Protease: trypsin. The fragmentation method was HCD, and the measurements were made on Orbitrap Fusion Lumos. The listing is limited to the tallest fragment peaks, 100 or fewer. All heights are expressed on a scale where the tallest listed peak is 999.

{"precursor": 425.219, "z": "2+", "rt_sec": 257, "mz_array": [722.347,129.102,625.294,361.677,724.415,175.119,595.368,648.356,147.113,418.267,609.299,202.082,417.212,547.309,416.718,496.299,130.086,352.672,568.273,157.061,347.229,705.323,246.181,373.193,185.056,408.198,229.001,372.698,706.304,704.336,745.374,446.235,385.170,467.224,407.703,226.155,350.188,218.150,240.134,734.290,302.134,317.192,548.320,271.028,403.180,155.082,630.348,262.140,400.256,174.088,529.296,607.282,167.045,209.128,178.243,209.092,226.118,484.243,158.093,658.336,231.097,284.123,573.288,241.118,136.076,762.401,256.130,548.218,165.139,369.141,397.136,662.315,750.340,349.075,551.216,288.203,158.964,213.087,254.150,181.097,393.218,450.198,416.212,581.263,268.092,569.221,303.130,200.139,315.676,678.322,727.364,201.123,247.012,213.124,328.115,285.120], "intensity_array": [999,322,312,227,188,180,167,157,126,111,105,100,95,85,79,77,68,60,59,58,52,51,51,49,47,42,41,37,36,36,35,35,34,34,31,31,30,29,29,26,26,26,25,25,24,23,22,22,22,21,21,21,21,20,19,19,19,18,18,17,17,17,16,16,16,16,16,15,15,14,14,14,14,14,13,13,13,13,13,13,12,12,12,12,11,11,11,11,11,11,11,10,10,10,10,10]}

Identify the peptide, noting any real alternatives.
SNTEATVK (99%)

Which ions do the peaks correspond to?
129.10 (y1-H2O), 130.09 (y1-NH3), 147.11 (y1), 174.09 (a2), 185.06 (b2-NH3), 201.12 (y4-NH3++), 202.08 (b2), 246.18 (y2), 284.12 (internal TEA-H2O), 285.12 (b3-H2O), 302.13 (internal TEA), 303.13 (b3), 315.68 (y6-H2O++), 347.23 (y3), 372.70 (y7-H2O++), 373.19 (y7-NH3++), 400.26 (y4-H2O), 403.18 (internal TEAT), 416.21 (parent-H2O++), 418.27 (y4), 529.30 (y5-H2O), 547.31 (y5), 630.35 (y6-H2O), 648.36 (y6), 745.37 (y7-NH3), 762.40 (y7)
Likely co-fragmented peptide: KPGTYER (2+, m/z 425.72): 175.12 (y1), 226.16 (b2), 467.22 (y3), 568.27 (y4), 625.29 (y5), 722.35 (y6)